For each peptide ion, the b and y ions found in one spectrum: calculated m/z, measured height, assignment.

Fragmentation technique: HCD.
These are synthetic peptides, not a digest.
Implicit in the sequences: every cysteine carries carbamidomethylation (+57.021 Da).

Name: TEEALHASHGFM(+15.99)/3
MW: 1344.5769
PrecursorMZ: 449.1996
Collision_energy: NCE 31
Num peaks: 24
166.053 100 y1
231.098 50 b2
313.122 26 y2
360.140 5 b3
370.143 11 y3
401.669 55 y7 2+
420.198 1 b8 2+
431.177 6 b4
458.211 23 y8 2+
488.728 4 b9 2+
493.729 22 y9 2+
507.202 11 y4
517.239 38 b10 2+
544.261 2 b5
558.251 47 y10 2+
590.773 11 b11 2+
594.234 16 y5
622.772 29 y11 2+
665.271 40 y6
752.357 3 b7
802.330 30 y7
839.389 3 b8
915.414 7 y8
986.451 3 y9

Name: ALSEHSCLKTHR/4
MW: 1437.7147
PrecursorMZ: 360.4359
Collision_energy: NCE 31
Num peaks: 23
156.593 8 y2 2+
175.119 69 y1
185.128 17 b2
207.116 13 y3 2+
271.164 4 y4 2+
312.178 31 y2
327.706 4 y5 2+
346.847 54 y8 3+
389.861 7 y9 3+
407.721 10 y6 2+
413.226 100 y3
418.872 42 y10 3+
451.237 57 y7 2+
456.566 4 y11 3+
519.767 88 y8 2+
541.320 41 y4
584.288 12 y9 2+
627.804 43 y10 2+
632.809 7 b11 2+
654.405 21 y5
814.435 21 y6
901.467 41 y7
1038.526 3 y8

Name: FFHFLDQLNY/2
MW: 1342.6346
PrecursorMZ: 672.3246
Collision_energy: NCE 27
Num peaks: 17
182.081 32 y1
296.124 53 y2
404.195 4 b6 2+
409.208 5 y3
432.203 17 b3
468.224 19 b7 2+
524.766 11 b8 2+
525.256 4 y8 2+
537.267 2 y4
579.271 16 b4
581.788 7 b9 2+
692.355 22 b5
807.382 30 b6
935.441 100 b7
1048.525 74 b8
1049.505 34 y8
1162.568 22 b9